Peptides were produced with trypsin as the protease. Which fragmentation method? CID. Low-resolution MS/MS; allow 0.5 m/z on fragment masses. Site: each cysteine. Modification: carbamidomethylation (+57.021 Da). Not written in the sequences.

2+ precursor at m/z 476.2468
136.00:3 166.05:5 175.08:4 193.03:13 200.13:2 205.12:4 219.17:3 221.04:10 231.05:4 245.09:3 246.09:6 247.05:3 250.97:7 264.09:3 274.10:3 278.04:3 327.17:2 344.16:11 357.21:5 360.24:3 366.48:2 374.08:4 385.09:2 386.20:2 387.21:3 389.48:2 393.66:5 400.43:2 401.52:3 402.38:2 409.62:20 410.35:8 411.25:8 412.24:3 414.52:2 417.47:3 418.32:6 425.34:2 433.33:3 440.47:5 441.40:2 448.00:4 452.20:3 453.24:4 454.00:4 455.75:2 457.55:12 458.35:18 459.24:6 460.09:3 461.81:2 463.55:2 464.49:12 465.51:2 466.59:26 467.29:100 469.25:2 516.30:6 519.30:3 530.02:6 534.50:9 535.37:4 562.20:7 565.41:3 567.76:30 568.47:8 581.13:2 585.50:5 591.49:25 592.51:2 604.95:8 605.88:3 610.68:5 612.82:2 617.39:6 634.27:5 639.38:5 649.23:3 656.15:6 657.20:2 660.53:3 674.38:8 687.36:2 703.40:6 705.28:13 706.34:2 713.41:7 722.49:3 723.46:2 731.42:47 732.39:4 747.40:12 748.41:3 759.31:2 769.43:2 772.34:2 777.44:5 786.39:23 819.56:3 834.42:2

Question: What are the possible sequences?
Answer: GYGGTELVR [almost certain]

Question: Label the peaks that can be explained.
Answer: imm Y (136.00) | y(1) (175.08) | a(2) (193.03) | b(2) (221.04) | y(2) (274.10) | b(3) (278.04) | y(3) (387.21) | prec-18^2 (467.29) | y(4) (516.30) | y(5) (617.39) | y(6) (674.38) | y(7)-18 (713.41) | y(7) (731.42) | y(7) M+1 (732.39) | b(8)-18 (759.31) | b(8) (777.44)